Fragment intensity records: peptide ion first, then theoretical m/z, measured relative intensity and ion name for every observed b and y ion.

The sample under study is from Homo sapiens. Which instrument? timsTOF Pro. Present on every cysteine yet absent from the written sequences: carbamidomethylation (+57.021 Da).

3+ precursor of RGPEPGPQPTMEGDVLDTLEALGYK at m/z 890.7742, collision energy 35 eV
440.225	485	b_4+
551.319	603	y_5+
561.806	431	y_10++
574.779	828	b_11++
594.299	502	b_6+
639.301	508	b_12++
667.812	686	b_13++
680.361	514	y_6+
725.325	899	b_14++
774.859	798	b_15++
793.445	384	y_7+
819.411	703	b_8+
894.493	999	y_8+
926.456	296	y_17++
939.439	544	b_18++
1009.520	266	y_9+
1017.511	420	b_10+
1096.020	656	b_21++
1116.049	491	y_21++
1122.604	426	y_10+
1152.562	165	b_22++
1181.073	384	b_23++
1221.672	301	y_11+
1393.721	290	y_13+
1449.643	378	b_14+

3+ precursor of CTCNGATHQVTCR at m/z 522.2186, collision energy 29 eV
436.197	802	y_3+
451.219	897	y_7++
515.248	649	y_9++
535.266	999	y_4+
572.270	573	y_10++
652.285	719	y_11++
663.324	382	y_5+
702.809	675	y_12++
800.383	547	y_6+
1029.490	433	y_9+

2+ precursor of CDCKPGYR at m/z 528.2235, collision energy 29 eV
276.065	660	b_2+
395.204	450	y_3+
436.096	389	b_3+
492.257	999	y_4+
564.190	439	b_4+
620.352	982	y_5+
780.382	228	y_6+
881.328	427	b_7+
895.409	411	y_7+

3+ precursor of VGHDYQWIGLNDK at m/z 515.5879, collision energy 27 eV
262.140	999	y_2+
294.156	410	b_3+
376.183	351	y_3+
409.183	378	b_4+
443.696	540	b_7++
489.267	396	y_4+
546.288	810	y_5+
572.246	396	b_5+
659.372	274	y_6+
700.305	639	b_6+
845.452	306	y_7+
886.384	648	b_7+
1136.573	576	y_9+

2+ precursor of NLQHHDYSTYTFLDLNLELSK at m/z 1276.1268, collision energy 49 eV
589.356	824	y_5+
745.338	737	b_6+
816.483	999	y_7+
931.509	362	y_8+
1620.744	362	b_13+

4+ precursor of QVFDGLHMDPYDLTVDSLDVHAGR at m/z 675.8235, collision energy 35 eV
232.140	886	y_2+
303.178	390	y_3+
427.728	517	y_8++
440.236	623	y_4+
539.305	517	y_5+
585.299	850	y_11++
654.332	942	y_6+
699.355	999	y_13++
767.416	617	y_7+
797.394	531	b_7+
816.872	510	b_14++
829.413	333	y_15++
854.448	376	y_8+
952.446	475	y_17++
969.475	963	y_9+
1068.543	305	y_10+
1169.591	227	y_11+

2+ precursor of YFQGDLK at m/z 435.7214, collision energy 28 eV
311.139	999	b_2+
432.245	943	y_4+
439.198	999	b_3+
560.304	213	y_5+
707.372	703	y_6+

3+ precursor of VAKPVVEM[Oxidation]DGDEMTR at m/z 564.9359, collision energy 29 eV
276.167	712	y_2+
396.261	340	b_4+
407.207	452	y_3+
495.329	430	b_5+
536.250	574	y_4+
550.205	691	y_9++
594.397	414	b_6+
643.800	595	b_12++
651.277	850	y_5+
697.800	733	y_12++
708.298	430	y_6+
709.321	505	b_13++
723.440	367	b_7+
761.847	510	y_13++
797.366	414	y_14++
823.325	999	y_7+
970.360	351	y_8+
1099.403	271	y_9+
1198.471	436	y_10+
1394.593	292	y_12+

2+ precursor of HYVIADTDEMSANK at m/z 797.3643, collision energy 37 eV
261.156	778	y_2+
301.130	982	b_2+
400.198	999	b_3+
513.282	712	b_4+
550.265	868	y_5+
679.308	573	y_6+
699.346	557	b_6+
794.335	475	y_7+
800.394	598	b_7+
895.383	369	y_8+
915.421	573	b_8+
1010.410	843	y_9+
1044.463	540	b_9+
1081.447	524	y_10+
1175.504	279	b_10+
1194.531	483	y_11+
1293.599	434	y_12+